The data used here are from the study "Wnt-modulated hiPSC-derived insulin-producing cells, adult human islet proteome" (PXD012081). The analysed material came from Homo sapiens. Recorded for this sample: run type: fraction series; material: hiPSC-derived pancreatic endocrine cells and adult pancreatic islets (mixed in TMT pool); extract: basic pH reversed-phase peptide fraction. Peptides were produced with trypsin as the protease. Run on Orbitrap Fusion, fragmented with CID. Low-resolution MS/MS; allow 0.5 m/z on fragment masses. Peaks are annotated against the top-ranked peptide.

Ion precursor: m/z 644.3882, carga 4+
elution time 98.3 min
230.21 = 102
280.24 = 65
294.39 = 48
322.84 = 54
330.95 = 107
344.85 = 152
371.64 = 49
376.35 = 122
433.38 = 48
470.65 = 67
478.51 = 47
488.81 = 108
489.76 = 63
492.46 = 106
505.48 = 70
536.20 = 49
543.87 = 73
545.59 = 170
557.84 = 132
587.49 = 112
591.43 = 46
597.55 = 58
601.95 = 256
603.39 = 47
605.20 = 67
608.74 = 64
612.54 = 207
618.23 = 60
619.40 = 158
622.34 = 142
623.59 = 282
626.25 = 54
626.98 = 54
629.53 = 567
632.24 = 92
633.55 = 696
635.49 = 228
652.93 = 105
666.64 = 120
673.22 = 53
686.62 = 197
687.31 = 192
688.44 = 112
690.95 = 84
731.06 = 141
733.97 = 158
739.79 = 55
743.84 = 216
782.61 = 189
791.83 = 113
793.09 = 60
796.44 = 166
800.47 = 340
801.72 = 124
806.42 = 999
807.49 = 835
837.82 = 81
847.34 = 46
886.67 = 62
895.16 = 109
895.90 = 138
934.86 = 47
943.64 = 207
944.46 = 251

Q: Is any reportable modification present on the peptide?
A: Yes. Mods: a TMT 6/10/11-plex tag on the N-terminus, a TMT 6/10/11-plex tag on K1, a TMT 6/10/11-plex tag on K11 and a TMT 6/10/11-plex tag on K14.

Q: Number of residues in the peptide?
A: The peptide has 14 residues.

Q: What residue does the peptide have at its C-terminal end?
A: Lysine [K].

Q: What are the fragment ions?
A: 376.35 = y1; 505.48 = y2; 619.40 = y3; 488.81 = y4(2+); 545.59 = y5(2+); 601.95 = y6(2+); 666.64 = y7(2+); 731.06 = y8(2+); 796.44 = y9(2+); 895.90 = y11(2+); 944.46 = y12(2+); 587.49 = b1; 294.39 = b1(2+); 344.85 = b2(2+); 492.46 = b5(2+); 557.84 = b6(2+); 622.34 = b7(2+); 687.31 = b8(2+); 743.84 = b9(2+); 652.93 = b11(3+); 690.95 = b12(3+); 733.97 = b13(3+)

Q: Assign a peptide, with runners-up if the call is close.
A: [+229.1629]-K[+229.1629]TPPTMEEILK[+229.1629]NEK[+229.1629] (99%)

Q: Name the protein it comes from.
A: NADH dehydrogenase [ubiquinone] 1 alpha subcomplex assembly factor 2 (NDUFAF2, Q8N183), residues 80 to 93.

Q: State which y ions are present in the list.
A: y1, y2, y3, y4, y5, y6, y7, y8, y9, y11 and y12.